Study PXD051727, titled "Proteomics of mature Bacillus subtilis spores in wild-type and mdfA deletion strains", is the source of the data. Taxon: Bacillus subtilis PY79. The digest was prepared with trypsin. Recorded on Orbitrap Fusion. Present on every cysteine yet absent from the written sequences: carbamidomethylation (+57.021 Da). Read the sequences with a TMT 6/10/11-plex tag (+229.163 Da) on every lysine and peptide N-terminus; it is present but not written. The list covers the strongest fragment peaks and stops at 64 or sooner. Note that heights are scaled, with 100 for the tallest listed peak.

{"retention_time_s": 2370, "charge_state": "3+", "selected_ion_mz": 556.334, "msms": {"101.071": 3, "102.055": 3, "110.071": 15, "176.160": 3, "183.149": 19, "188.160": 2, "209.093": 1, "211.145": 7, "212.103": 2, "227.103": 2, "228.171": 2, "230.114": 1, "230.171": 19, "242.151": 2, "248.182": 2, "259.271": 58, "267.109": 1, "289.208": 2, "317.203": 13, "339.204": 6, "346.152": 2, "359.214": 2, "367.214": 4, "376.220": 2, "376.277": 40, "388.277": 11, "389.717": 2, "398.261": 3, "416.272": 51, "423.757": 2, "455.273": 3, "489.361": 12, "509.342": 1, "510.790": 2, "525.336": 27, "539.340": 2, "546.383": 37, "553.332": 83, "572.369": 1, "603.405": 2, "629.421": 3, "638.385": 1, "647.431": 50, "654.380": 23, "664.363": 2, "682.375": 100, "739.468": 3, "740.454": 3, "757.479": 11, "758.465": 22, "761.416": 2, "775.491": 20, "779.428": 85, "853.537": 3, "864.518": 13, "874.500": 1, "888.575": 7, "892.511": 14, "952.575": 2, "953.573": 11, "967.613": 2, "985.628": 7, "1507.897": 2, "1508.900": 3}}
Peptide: SVHEPLQTGIK
Confidence: 99%
Formula: C69[13C]8H129N17[15N]2O21
Intensity explained: 86%
Protein: ATP synthase subunit alpha (atpA, P37808)
Position in protein: 141-151
Species: Bacillus subtilis
Measured neutral mass: 1665.980 Da
Order not fixed by the main ion series: none
Peak annotations: imm Q 101.07, imm E 102.06, imm H 110.07, internal-PL-CO 183.15, internal-EP-H2O 209.09, internal-PL 211.15, internal-QT-H2O 212.10, internal-EP 227.10, internal-QT 230.11, whole tag 230.17, internal-LQ 242.15, internal-HE 267.11, a1 289.21, b1 317.20, internal-PLQ 339.20, y1 376.28, a2 388.28, b2-H2O 398.26, b2 416.27, y2 489.36, b7++ 510.79, a3 525.34, y3 546.38, b3 553.33, y4-H2O 629.42, y4 647.43, a4 654.38, b4-H2O 664.36, b4 682.38, y5-H2O 757.48, y5-NH3 758.47, b5-H2O 761.42, y5 775.49, b5 779.43, a6 864.52, b6-H2O 874.50, y6 888.58, b6 892.51, y7-H2O 967.61, y7 985.63